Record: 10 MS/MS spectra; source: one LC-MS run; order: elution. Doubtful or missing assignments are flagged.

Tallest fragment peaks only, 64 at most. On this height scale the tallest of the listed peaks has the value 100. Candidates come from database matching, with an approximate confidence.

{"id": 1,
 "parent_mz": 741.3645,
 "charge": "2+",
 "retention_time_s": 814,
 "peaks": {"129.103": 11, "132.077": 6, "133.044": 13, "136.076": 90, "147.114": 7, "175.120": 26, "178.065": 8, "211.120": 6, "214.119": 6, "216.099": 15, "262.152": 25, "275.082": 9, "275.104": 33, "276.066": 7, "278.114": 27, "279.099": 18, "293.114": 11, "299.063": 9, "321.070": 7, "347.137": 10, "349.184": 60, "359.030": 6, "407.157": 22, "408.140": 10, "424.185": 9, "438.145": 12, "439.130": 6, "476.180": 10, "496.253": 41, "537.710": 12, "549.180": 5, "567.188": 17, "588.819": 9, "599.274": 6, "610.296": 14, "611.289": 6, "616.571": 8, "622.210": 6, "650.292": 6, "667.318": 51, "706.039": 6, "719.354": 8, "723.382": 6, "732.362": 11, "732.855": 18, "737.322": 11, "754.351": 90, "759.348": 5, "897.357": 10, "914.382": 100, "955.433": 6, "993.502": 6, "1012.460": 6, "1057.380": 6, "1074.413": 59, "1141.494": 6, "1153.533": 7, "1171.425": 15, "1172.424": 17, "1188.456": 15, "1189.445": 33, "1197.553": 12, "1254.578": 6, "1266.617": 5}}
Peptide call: no confident match

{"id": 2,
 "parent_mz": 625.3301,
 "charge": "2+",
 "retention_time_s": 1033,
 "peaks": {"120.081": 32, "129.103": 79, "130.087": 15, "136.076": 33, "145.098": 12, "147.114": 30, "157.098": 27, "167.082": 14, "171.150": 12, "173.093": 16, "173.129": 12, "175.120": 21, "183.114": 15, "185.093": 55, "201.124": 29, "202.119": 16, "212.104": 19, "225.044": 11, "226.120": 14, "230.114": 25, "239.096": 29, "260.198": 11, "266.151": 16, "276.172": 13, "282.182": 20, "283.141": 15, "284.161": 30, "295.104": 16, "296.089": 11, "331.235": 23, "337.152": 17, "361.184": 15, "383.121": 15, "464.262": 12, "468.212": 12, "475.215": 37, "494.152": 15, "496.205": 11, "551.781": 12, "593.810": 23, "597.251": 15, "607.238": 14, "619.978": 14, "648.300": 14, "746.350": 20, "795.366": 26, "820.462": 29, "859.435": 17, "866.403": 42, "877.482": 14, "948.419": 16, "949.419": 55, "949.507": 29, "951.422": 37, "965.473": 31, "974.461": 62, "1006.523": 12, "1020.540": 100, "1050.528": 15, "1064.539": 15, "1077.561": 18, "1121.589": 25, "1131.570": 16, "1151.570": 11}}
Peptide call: (+57.02)-ATAENEFVALK
Confidence: 0.35
Explained peaks: 1020.540 y9, 129.103 y1-H2O, 120.081 immonium F, 147.114 y1, 949.507 y8, 820.462 y7, 1121.589 y10, 230.114 b2, 331.235 y3, 212.104 b2-H2O, 202.119 a2, 283.141 b3-H2O, 130.087 y1-NH3, 260.198 y2

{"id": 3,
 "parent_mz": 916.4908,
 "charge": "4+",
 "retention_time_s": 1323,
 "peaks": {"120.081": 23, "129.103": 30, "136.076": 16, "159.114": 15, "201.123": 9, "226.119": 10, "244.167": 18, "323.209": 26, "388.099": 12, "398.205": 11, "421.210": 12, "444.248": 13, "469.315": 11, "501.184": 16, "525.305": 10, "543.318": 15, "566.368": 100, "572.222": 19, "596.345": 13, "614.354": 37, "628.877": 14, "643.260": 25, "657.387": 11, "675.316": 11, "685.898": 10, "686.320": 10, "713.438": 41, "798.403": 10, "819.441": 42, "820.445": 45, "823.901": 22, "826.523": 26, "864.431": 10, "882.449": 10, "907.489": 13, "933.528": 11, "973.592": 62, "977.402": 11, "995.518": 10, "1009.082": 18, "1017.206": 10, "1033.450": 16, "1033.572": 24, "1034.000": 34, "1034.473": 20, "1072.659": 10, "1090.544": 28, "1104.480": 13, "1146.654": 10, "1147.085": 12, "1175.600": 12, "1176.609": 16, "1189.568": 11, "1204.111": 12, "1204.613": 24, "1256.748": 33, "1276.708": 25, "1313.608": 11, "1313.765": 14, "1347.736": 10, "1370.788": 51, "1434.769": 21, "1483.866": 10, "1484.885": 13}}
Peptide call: VDKTVAPSTC(+57.02)SK(+14.02)PTC(+57.02)PPPELLGGPSVFIFPPKPK
Confidence: 0.35
Explained peaks: 566.368 y5, 973.592 y8, 1370.788 y13, 713.438 y6, 614.354 b6, 1034.000 b19^2, 1256.748 y11, 129.103 y1-H2O, 1090.544 b20^2, 323.209 int(PPK), 826.523 y7, 1204.613 b23^2 13C, 120.081 immonium F, 823.901 b15^2, 1009.082 y19^2, 244.167 y2, 543.318 b5, 1313.765 y12, 628.877 y11^2, 596.345 b6-H2O, 444.248 b4, 1175.600 b22^2, 421.210 int(PPPE), 1204.111 b23^2, 1147.085 b21^2, 469.315 y4, 675.316 int(PSTC(+57.02)SK(+14.02)), 657.387 y12^2, 1072.659 y9, 864.431 b25^3, 525.305 b5-H2O, 1017.206 y28^3, 1483.866 y14, 685.898 y13^2, 201.123 int(TV)

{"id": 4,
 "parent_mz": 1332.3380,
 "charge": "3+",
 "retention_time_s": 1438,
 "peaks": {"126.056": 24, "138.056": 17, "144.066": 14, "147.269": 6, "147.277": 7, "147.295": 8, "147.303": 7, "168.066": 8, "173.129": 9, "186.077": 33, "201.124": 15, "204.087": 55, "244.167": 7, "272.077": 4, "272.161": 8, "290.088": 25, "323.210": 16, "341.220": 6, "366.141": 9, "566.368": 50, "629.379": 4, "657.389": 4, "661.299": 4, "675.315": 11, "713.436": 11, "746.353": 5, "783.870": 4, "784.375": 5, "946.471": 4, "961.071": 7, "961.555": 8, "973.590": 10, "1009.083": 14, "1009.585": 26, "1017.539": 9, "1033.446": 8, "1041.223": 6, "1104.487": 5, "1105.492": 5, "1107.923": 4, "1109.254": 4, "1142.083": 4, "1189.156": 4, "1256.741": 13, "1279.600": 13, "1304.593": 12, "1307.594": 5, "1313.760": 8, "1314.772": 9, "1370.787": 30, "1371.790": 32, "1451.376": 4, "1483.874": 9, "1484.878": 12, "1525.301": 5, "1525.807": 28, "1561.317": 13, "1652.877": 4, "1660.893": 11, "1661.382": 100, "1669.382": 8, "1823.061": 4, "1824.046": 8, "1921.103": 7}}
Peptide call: C(+57.02)VDIEPPTPIC(+57.02)PEIC(+57.02)SC(+57.02)PAAEVLGAPSVFLFPPKPK as its M+2 isotope
Confidence: 0.55
Explained peaks: 566.368 y5, 1256.741 y11, 713.436 y6, 973.590 y8, 244.167 y2

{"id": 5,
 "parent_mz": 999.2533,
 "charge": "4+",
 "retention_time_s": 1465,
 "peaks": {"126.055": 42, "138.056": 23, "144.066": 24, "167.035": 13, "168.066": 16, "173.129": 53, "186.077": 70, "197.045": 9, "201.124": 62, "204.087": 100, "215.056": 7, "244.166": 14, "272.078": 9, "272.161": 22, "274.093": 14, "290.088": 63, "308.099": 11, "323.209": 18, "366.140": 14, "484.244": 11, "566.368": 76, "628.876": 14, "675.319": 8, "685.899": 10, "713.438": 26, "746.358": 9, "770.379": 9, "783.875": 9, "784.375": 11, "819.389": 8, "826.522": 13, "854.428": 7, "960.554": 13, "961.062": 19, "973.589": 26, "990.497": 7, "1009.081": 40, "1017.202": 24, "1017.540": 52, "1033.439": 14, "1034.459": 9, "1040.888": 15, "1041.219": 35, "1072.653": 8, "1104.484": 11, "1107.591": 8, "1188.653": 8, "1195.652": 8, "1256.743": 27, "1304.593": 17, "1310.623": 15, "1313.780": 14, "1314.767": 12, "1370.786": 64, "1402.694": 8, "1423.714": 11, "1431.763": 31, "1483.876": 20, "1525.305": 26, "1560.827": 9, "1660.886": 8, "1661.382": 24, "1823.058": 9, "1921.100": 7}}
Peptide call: C(+57.02)VDIEPPTPIC(+57.02)PEIC(+57.02)SC(+57.02)PAAEVLGAPSVFLFPPKPK as its M+1 isotope
Confidence: 0.60
Explained peaks: 566.368 y5, 1256.743 y11, 713.438 y6, 973.589 y8, 628.876 y11^2, 244.166 y2, 826.522 y7, 1072.653 y9

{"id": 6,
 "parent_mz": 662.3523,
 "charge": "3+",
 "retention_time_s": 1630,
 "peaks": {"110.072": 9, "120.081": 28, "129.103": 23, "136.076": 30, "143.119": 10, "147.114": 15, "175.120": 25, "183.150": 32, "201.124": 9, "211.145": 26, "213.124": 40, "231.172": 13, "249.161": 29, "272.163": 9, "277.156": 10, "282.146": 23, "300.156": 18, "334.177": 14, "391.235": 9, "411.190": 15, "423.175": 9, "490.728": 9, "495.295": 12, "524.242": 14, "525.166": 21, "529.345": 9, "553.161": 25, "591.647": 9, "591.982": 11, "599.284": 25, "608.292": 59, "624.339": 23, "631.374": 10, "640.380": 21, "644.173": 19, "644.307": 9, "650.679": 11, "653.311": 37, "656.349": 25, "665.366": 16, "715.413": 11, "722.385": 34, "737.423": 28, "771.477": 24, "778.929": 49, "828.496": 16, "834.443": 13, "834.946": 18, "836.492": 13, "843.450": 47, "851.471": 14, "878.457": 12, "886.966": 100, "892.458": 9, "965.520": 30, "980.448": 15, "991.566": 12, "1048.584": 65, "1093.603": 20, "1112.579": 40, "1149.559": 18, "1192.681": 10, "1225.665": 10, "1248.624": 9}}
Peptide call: (+27.99)-LASELNHVQEVLEGYKK
Confidence: 0.80
Explained peaks: 886.966 y15^2, 778.929 y13^2, 843.450 y14^2, 213.124 b2, 722.385 y12^2, 136.076 immonium Y, 737.423 y6, 656.349 p-H2O^3, 282.146 b3-H2O, 129.103 y1-H2O, 624.339 y5, 1093.603 y9, 300.156 b3, 1149.559 b10, 834.946 y14-H2O^2 13C, 665.366 y11^2, 147.114 y1, 411.190 b4-H2O, 834.443 y14-H2O^2, 836.492 y7, 878.457 y15-NH3^2, 495.295 y4, 591.982 y15^3 13C, 892.458 b8, 1248.624 b11, 110.072 immonium H, 272.163 a3, 591.647 y15^3

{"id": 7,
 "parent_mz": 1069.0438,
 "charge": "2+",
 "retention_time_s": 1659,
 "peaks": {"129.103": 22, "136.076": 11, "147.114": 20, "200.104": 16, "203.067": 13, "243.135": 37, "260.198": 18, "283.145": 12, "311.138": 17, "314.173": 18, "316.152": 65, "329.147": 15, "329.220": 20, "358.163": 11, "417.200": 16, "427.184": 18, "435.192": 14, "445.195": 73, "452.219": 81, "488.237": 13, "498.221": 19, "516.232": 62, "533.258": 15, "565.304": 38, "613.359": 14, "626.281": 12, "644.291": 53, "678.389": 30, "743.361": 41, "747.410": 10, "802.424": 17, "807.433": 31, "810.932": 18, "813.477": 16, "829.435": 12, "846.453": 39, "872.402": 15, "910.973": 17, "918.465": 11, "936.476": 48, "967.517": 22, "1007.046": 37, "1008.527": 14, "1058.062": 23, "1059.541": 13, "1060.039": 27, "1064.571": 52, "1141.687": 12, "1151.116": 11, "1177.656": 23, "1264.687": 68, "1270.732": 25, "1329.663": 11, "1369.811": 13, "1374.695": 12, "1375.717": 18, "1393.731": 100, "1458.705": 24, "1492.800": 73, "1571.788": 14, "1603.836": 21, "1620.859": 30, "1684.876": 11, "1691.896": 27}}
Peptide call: SDLEANVEALVEESSFLKR as its M+1 isotope
Confidence: 0.50
Explained peaks: 445.195 b4, 316.152 b3, 516.232 b5, 846.453 y15^2, 1620.859 y14, 1691.896 y15, 1060.039 p-NH3^2, 967.517 y17^2, 1603.836 y14-NH3, 498.221 b5-H2O, 427.184 b4-H2O, 810.932 y14^2, 314.173 int(LEA), 802.424 y14-NH3^2, 910.973 y16^2, 417.200 a4, 1059.541 p-H2O^2, 203.067 b2, 488.237 a5, 358.163 int(DLE)

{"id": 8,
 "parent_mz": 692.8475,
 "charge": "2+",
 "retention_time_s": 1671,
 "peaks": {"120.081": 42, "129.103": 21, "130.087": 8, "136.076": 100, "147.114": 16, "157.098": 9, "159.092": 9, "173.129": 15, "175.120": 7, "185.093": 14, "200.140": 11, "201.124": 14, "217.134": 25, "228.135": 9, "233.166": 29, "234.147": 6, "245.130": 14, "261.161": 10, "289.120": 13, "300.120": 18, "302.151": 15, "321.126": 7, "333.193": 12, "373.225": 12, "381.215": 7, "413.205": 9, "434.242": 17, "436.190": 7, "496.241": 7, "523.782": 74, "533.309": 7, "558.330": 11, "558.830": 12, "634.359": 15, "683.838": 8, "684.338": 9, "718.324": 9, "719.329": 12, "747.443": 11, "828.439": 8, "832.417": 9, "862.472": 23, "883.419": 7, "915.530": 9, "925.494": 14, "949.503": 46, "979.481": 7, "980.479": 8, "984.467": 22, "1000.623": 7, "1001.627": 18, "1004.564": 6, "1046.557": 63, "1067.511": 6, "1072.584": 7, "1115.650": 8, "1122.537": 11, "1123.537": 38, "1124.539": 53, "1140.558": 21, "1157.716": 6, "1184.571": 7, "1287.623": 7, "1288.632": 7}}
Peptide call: PFGVTSNSDVFSK
Confidence: 0.99
Chemical formula: C62H93N15O21 | Backbone bonds with an ion: 8 of 12 | Order taken from the database: S6-V10
Explained peaks: 120.081 immonium F, 1123.537 y11-NH3, 217.134 a2, 984.467 y9, 129.103 y1-H2O, 1140.558 y11, 147.114 y1, 302.151 b3, 245.130 b2, 684.338 p-H2O^2 13C, 683.838 p-H2O^2, 130.087 y1-NH3, 1288.632 y12 13C, 1287.623 y12, 883.419 y8, 381.215 y3, 234.147 y2

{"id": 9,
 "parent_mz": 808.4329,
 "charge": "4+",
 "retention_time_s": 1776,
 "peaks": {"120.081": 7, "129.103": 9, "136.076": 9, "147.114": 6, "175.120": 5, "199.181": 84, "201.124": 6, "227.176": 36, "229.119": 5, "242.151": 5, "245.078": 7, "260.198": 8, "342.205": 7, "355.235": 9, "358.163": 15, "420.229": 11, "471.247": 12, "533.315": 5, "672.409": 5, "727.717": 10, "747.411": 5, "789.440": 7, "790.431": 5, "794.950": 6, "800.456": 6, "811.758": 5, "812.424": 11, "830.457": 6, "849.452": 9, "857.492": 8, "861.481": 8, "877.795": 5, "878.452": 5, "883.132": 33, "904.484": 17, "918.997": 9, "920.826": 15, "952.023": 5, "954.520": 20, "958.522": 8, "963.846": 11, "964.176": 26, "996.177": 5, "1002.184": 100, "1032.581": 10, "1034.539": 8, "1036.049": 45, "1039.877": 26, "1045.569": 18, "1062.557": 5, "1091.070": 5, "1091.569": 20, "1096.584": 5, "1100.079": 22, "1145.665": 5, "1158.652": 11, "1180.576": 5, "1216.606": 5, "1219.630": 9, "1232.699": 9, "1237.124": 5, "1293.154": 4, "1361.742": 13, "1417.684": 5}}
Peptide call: ILDELTLC(+57.02)KADLE(+57.02)AQVESLKEELLC(+57.02)LK
Confidence: 0.25
Competing matches: ILDELTLC(+57.02)KAD(+57.02)LEAQVESLKEELLC(+57.02)LK, probability 0.25; ILDELTLC(+57.02)K(+57.02)ADLEAQVESLKEELLC(+57.02)LK, probability 0.20
Same sequence; the site is what is uncertain.
Explained peaks, taking the likeliest candidate: 1002.184 y25^3, 199.181 a2, 227.176 b2, 883.132 y22^3, 1039.877 y26^3, 964.176 y24^3 13C, 1100.079 b19^2, 904.484 y7, 358.163 int(LDE), 920.826 y23^3, 1361.742 y11, 471.247 b4, 420.229 y3, 963.846 y24^3, 1032.581 y8, 849.452 y21^3, 129.103 y1-H2O, 1219.630 b21-H2O^2, 1232.699 y10, 260.198 y2, 342.205 b3, 245.078 int(DE), 147.114 y1, 201.124 int(SL), 830.457 y14^2, 229.119 int(LD), 811.758 y20^3, 1091.070 b19-H2O^2, 533.315 y4, 1145.665 y9, 1293.154 b22^2

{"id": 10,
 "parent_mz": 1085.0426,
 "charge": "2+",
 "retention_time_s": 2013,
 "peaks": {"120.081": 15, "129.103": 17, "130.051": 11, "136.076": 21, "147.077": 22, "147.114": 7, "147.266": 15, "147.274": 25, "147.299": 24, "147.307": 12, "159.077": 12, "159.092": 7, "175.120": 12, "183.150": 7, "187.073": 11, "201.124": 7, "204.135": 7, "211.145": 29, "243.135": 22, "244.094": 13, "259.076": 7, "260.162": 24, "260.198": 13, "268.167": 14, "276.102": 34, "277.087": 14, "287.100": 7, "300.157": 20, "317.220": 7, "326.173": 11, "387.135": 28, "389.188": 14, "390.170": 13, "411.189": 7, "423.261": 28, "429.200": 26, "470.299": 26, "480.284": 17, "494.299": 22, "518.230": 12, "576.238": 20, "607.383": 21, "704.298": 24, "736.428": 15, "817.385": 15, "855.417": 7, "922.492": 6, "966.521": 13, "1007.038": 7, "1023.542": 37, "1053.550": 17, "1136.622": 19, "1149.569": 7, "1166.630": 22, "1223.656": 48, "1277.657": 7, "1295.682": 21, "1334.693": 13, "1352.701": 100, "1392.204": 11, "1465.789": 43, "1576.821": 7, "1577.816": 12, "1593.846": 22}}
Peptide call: ADLEM(+15.99)QIESLTE(+57.02)ELAYLK
Confidence: 0.85
Chemical formula: C94H153N21O35S | Backbone bonds with an ion: 16 of 17 | Order taken from the database: A1-D2
Explained peaks: 1352.701 y11, 1223.656 y10, 1465.789 y12, 1023.542 y8, 276.102 int(M(+15.99)Q), 423.261 y3, 429.200 b4, 704.298 b6, 494.299 y4, 1593.846 y13, 243.135 int(LE), 136.076 immonium Y, 607.383 y5, 576.238 b5, 300.157 b3, 1136.622 y9, 129.103 y1-H2O, 817.385 b7, 736.428 y6, 389.188 int(M(+15.99)QI), 277.087 int(EM(+15.99)), 390.170 int(LEM(+15.99)), 260.198 y2, 1334.693 y11-H2O, 159.077 a2, 518.230 int(LEM(+15.99)Q), 1577.816 y13-NH3 13C, 187.073 b2, 1576.821 y13-NH3, 259.076 int(EM(+15.99)-H2O), 411.189 b4-H2O, 147.114 y1, 201.124 int(SL), 922.492 y7

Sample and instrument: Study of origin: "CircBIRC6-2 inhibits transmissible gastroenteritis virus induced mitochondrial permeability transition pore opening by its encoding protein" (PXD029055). Sampled organism(s): Sus scrofa domesticus. The sample: strain: IPEC-J2; material: cells; genotype: overexpression of Flag-BIRC6-236aa; treatment: TGEV infection; dose: 1 MOI; time: 12 h after infection; extract: IgG control immunoprecipitate. enzyme=trypsin. Fragmentation: HCD; instrument: Orbitrap Fusion Lumos.